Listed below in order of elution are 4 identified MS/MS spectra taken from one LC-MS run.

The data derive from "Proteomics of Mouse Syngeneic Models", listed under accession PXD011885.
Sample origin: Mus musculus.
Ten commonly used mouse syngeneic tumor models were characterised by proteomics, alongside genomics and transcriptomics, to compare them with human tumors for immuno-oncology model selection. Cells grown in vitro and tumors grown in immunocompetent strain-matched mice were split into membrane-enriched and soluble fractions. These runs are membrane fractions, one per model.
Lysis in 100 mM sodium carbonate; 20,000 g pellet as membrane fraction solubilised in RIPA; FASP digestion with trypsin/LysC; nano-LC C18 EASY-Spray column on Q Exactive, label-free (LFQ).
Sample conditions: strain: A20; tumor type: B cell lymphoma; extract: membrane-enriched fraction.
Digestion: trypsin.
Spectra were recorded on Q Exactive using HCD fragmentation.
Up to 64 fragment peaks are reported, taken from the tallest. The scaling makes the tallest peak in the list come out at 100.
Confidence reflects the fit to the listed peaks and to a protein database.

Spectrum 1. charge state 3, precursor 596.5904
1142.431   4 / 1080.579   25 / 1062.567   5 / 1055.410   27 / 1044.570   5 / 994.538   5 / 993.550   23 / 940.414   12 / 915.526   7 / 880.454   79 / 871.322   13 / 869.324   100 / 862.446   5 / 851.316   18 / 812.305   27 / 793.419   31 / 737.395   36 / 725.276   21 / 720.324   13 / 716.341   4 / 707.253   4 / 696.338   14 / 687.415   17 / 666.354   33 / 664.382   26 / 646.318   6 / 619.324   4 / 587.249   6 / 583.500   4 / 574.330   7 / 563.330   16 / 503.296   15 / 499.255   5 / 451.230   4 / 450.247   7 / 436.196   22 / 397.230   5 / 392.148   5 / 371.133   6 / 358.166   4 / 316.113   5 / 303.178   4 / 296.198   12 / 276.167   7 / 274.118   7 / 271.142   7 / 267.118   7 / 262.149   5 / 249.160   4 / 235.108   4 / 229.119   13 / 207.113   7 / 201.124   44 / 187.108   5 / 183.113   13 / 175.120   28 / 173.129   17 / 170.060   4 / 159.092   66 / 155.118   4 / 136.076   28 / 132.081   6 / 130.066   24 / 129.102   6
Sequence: LDVGNFSWGSEC(+57.02)C(+57.02)TR, 99%
PTMs: carbamidomethylation on C12 and carbamidomethylation on C13
Intensity explained: 40%
Bonds covered: 10 of 14
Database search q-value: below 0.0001
Matched peaks:
1142.431   4 "y9" / 1080.579   25 "unknown" / 1062.567   5 "unknown" / 1055.410   27 "y8" / 1044.570   5 "unknown" / 994.538   5 "unknown" / 993.550   23 "unknown" / 940.414   12 "unknown" / 915.526   7 "unknown" / 880.454   79 "unknown" / 871.322   13 "unknown" / 869.324   100 "y7" / 862.446   5 "unknown" / 851.316   18 "y7-H2O" / 812.305   27 "y6" / 793.419   31 "unknown" / 737.395   36 "unknown" / 725.276   21 "y5" / 720.324   13 "unknown" / 716.341   4 "unknown" / 707.253   4 "y5-H2O" / 696.338   14 "unknown" / 687.415   17 "unknown" / 666.354   33 "unknown" / 664.382   26 "unknown" / 646.318   6 "b6" / 619.324   4 "unknown" / 587.249   6 "unknown" / 583.500   4 "unknown" / 574.330   7 "unknown" / 563.330   16 "unknown" / 503.296   15 "unknown" / 499.255   5 "b5" / 451.230   4 "unknown" / 450.247   7 "unknown" / 436.196   22 "y3" / 397.230   5 "unknown" / 392.148   5 "unknown" / 371.133   6 "unknown" / 358.166   4 "unknown" / 316.113   5 "unknown" / 303.178   4 "unknown" / 296.198   12 "unknown" / 276.167   7 "y2" / 274.118   7 "unknown" / 271.142   7 "internal VGN" / 267.118   7 "unknown" / 262.149   5 "unknown" / 249.160   4 "unknown" / 235.108   4 "unknown" / 229.119   13 "b2" / 207.113   7 "unknown" / 201.124   44 "a2" / 187.108   5 "unknown" / 183.113   13 "unknown" / 175.120   28 "y1" / 173.129   17 "unknown" / 170.060   4 "unknown" / 159.092   66 "immonium W" / 155.118   4 "unknown" / 136.076   28 "unknown" / 132.081   6 "unknown" / 130.066   24 "unknown" / 129.102   6 "unknown"

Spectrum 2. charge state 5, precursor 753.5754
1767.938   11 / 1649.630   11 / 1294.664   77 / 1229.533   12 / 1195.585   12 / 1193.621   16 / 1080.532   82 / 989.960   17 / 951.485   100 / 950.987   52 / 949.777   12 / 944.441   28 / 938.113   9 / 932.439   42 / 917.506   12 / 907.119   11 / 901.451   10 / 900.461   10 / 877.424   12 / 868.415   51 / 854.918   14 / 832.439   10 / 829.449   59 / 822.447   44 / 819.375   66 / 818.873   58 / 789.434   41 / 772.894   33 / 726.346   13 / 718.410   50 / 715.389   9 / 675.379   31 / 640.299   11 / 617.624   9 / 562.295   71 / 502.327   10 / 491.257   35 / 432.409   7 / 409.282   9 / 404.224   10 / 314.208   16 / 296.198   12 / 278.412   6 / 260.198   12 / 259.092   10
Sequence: GEKEQQEAIEHIDEVQNEIDRLNEQASEEILK, 90%
PTMs: none
Intensity explained: 51%
Bonds covered: 12 of 31
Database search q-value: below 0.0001
Matched peaks:
1767.938   11 "unknown" / 1649.630   11 "unknown" / 1294.664   77 "unknown" / 1229.533   12 "unknown" / 1195.585   12 "unknown" / 1193.621   16 "unknown" / 1080.532   82 "unknown" / 989.960   17 "unknown" / 951.485   100 "y16(2+) isotope" / 950.987   52 "y16(2+)" / 949.777   12 "b24(3+)" / 944.441   28 "unknown" / 938.113   9 "unknown" / 932.439   42 "b16(2+)" / 917.506   12 "y8" / 907.119   11 "unknown" / 901.451   10 "unknown" / 900.461   10 "y8-NH3" / 877.424   12 "unknown" / 868.415   51 "b15(2+)" / 854.918   14 "unknown" / 832.439   10 "unknown" / 829.449   59 "y14(2+)" / 822.447   44 "unknown" / 819.375   66 "b14(2+) isotope" / 818.873   58 "b14(2+)" / 789.434   41 "y7" / 772.894   33 "y13(2+)" / 726.346   13 "unknown" / 718.410   50 "y6" / 715.389   9 "y12(2+)" / 675.379   31 "unknown" / 640.299   11 "b11(2+)" / 617.624   9 "unknown" / 562.295   71 "unknown" / 502.327   10 "y4" / 491.257   35 "unknown" / 432.409   7 "unknown" / 409.282   9 "unknown" / 404.224   10 "unknown" / 314.208   16 "unknown" / 296.198   12 "unknown" / 278.412   6 "unknown" / 260.198   12 "y2" / 259.092   10 "unknown"

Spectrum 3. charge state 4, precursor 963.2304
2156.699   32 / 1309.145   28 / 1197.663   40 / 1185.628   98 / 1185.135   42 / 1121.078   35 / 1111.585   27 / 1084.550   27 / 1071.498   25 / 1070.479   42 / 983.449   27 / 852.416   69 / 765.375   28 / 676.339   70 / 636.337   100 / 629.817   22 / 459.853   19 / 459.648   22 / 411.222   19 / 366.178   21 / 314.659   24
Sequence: YRDQIPSPGLMVFPKPQTALEYTFSMSEPQTYK, 90%
PTMs: none
Intensity explained: 67%
Bonds covered: 9 of 32
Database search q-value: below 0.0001
Matched peaks:
2156.699   32 "unknown" / 1309.145   28 "unknown" / 1197.663   40 "unknown" / 1185.628   98 "b21(2+) isotope" / 1185.135   42 "b21(2+)" / 1121.078   35 "unknown" / 1111.585   27 "b20-H2O(2+)" / 1084.550   27 "unknown" / 1071.498   25 "unknown" / 1070.479   42 "y9" / 983.449   27 "y8" / 852.416   69 "y7" / 765.375   28 "y6" / 676.339   70 "b5" / 636.337   100 "y5" / 629.817   22 "b11(2+)" / 459.853   19 "unknown" / 459.648   22 "unknown" / 411.222   19 "y3" / 366.178   21 "unknown" / 314.659   24 "unknown"

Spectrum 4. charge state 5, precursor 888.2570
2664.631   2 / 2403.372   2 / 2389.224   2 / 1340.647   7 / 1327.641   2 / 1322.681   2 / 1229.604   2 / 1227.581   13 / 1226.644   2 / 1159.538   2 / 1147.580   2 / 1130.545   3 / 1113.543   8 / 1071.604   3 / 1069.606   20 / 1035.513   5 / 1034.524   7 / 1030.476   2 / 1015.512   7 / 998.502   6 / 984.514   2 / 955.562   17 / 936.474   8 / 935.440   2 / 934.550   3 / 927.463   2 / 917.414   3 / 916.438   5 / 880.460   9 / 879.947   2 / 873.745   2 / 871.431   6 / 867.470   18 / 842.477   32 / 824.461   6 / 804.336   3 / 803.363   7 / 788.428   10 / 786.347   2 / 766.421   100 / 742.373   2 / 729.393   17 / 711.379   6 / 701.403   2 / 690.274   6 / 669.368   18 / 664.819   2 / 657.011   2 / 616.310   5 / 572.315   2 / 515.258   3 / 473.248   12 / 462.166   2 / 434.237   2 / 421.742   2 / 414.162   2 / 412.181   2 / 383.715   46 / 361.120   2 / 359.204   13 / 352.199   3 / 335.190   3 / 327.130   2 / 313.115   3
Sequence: THLYTLILNPDNSFEILVDQSVVNSGNLLNDMTPPVNPSR, 90%
PTMs: none
Intensity explained: 78%
Bonds covered: 18 of 39
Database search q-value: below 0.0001
Matched peaks:
2664.631   2 "unknown" / 2403.372   2 "unknown" / 2389.224   2 "unknown" / 1340.647   7 "unknown" / 1327.641   2 "unknown" / 1322.681   2 "unknown" / 1229.604   2 "unknown" / 1227.581   13 "y11" / 1226.644   2 "unknown" / 1159.538   2 "unknown" / 1147.580   2 "unknown" / 1130.545   3 "unknown" / 1113.543   8 "y10" / 1071.604   3 "unknown" / 1069.606   20 "b9" / 1035.513   5 "unknown" / 1034.524   7 "unknown" / 1030.476   2 "unknown" / 1015.512   7 "unknown" / 998.502   6 "y9" / 984.514   2 "b17-NH3(2+)" / 955.562   17 "b8" / 936.474   8 "b16(2+)" / 935.440   2 "unknown" / 934.550   3 "unknown" / 927.463   2 "unknown" / 917.414   3 "unknown" / 916.438   5 "unknown" / 880.460   9 "unknown" / 879.947   2 "b15(2+)" / 873.745   2 "unknown" / 871.431   6 "b15-NH3(2+)" / 867.470   18 "y8" / 842.477   32 "b7" / 824.461   6 "b7-H2O" / 804.336   3 "unknown" / 803.363   7 "unknown" / 788.428   10 "unknown" / 786.347   2 "unknown" / 766.421   100 "y7" / 742.373   2 "unknown" / 729.393   17 "b6" / 711.379   6 "b6-H2O" / 701.403   2 "a6" / 690.274   6 "internal PDNSFE" / 669.368   18 "y6" / 664.819   2 "unknown" / 657.011   2 "unknown" / 616.310   5 "b5" / 572.315   2 "y5" / 515.258   3 "b4" / 473.248   12 "y4" / 462.166   2 "internal NDMT" / 434.237   2 "y8(2+)" / 421.742   2 "b7(2+)" / 414.162   2 "internal PDNS" / 412.181   2 "unknown" / 383.715   46 "y7(2+)" / 361.120   2 "internal NDM" / 359.204   13 "y3" / 352.199   3 "b3" / 335.190   3 "y6(2+)" / 327.130   2 "internal NPD" / 313.115   3 "unknown"